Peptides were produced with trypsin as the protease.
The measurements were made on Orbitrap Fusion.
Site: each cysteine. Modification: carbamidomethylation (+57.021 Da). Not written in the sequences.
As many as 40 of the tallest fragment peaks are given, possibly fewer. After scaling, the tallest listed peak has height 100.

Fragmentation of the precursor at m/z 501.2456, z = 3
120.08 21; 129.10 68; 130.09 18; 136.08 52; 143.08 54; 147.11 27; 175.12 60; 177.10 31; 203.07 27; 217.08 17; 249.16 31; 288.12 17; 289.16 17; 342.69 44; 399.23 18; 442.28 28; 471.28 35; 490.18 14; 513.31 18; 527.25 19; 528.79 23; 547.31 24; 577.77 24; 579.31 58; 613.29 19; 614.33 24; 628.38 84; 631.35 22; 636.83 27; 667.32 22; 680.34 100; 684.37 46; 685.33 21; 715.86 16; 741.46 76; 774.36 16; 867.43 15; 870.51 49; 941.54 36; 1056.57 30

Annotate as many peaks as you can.
175.12 is y1 +R | 442.28 is y4 +PAV | 513.31 is y5 +A | 867.43 is y8 +CGH | 527.25 is y10^2 +GE | 577.77 is y11^2 +T | 613.29 is y12^2 +A | 249.16 is a2 | 136.08 is immonium Y

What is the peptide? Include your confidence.
#1 YLATGECGHAPAVR | very strong
Further peaks fit a co-eluting peptide: AASDTDAELKPVER/3 at m/z 501.25, with 143.08 is b2 | 628.38 is y5 | 741.46 is y6 | 870.51 is y7 | 941.54 is y8 | 1056.57 is y9